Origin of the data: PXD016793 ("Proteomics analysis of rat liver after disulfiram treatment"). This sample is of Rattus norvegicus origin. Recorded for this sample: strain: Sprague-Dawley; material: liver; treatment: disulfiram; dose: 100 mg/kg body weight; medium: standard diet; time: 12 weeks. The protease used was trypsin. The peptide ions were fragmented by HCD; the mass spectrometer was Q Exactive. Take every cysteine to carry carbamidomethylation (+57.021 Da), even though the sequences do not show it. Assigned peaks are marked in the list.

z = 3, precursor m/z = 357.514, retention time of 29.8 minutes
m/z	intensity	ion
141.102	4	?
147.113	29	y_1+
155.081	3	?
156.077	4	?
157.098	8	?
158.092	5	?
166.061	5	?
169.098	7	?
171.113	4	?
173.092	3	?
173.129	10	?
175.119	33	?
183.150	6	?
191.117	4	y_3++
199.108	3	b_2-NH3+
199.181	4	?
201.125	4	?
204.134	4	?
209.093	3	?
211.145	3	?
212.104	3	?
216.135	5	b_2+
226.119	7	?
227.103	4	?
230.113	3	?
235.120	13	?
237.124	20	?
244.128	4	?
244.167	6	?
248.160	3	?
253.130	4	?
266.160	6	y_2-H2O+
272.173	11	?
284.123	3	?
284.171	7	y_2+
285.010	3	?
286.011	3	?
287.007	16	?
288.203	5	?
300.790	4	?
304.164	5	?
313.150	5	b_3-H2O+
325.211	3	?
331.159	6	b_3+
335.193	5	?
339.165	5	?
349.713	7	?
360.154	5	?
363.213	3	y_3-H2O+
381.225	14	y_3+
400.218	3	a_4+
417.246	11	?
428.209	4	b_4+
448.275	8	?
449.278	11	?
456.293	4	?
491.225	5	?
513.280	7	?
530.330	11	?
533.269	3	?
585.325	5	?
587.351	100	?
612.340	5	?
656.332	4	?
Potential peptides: {"SKDPFDPHK": "90%"}
Modifications: none
Calculated mass: 1069.5193 Da
Intensity explained: 17%
Bond coverage: 6 of 8
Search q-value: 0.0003
Protein's organism: Rattus norvegicus
Order not shown by the fragments: S1-K2, F5-D6